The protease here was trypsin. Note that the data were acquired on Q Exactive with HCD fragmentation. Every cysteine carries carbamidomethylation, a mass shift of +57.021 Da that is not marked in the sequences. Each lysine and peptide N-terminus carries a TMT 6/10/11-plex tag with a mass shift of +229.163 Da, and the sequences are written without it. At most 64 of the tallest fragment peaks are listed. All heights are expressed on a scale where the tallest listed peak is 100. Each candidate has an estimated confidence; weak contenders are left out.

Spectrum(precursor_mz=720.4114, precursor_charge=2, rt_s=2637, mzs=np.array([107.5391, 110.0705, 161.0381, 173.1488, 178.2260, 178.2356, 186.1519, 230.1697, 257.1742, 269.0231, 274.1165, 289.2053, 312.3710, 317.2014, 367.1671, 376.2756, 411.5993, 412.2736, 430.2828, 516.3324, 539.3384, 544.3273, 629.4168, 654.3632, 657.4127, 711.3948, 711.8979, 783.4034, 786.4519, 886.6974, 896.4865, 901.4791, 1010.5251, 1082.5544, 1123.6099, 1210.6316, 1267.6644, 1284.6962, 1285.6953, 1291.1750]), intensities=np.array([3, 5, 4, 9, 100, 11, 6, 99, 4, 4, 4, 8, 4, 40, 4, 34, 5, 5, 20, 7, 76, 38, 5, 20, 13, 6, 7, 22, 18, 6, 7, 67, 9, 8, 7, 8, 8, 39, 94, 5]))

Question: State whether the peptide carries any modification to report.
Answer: The answer is no.

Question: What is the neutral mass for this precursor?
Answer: It comes to 1438.808 Da, via (m/z − 1.00728) × 2.

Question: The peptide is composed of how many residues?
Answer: Its length is 8 residues.

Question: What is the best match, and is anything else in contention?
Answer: SLNLEDYK
Assignment confidence: 0.99

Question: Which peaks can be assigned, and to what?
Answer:
tag ion 230.1697
a_1 289.2053
b_1 317.2014
y_1 376.2756
b_2-H2O 412.2736
b_2 430.2828
a_3 516.3324
y_2 539.3384
b_3 544.3273
a_4 629.4168
y_3 654.3632
b_4 657.4127
precursor-H2O²⁺ 711.3948
precursor-NH3²⁺ 711.8979
y_4 783.4034
b_5 786.4519
y_5 896.4865
b_6 901.4791
y_6 1010.5251
y_7 1123.6099

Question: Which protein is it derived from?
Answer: RNA polymerase-associated protein RTF1 homolog (Rtf1, A0A8I6AGX2), residues 702 to 709; the same sequence is also encoded elsewhere (other genes: 1).

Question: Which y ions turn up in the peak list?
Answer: y1, y2, y3, y4, y5, y6 and y7.